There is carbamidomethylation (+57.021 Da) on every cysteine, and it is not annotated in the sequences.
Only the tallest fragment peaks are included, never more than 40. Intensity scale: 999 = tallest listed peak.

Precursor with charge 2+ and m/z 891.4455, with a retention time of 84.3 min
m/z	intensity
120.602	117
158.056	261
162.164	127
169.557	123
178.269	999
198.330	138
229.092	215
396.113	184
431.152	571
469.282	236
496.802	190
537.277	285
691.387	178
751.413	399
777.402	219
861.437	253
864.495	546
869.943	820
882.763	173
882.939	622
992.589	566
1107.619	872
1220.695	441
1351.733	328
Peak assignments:
537.277: y4
751.413: y6
864.495: y7
992.589: y8
496.802: y8²⁺
1107.619: y9
1220.695: y10
1351.733: y11
777.402: y13²⁺
158.056: b1
229.092: b2
431.152: b4
882.939: precursor-NH3²⁺
Sequence: [Carbamyl]-NASDMIDKLTLTFNR
Probability: 0.85
PTMs: carbamylation on the N-terminus | Elemental formula: C75H124N22O26S | Precursor error: -0.7 ppm | Share of listed intensity explained: 62% | Bonds covered: 9 of 14 | Protein's organism: Mus musculus | Residues whose order the peaks leave open: S3-D4, T10-L11, T12-R15

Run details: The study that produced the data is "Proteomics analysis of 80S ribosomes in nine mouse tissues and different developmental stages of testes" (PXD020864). Sample species: Mus musculus. Sample details: material: kidney; time: adult; extract: 80S ribosome (monosome) proteins. Digest: trypsin. Mass spectrometer: Orbitrap Fusion Lumos. Fragmentation method: HCD.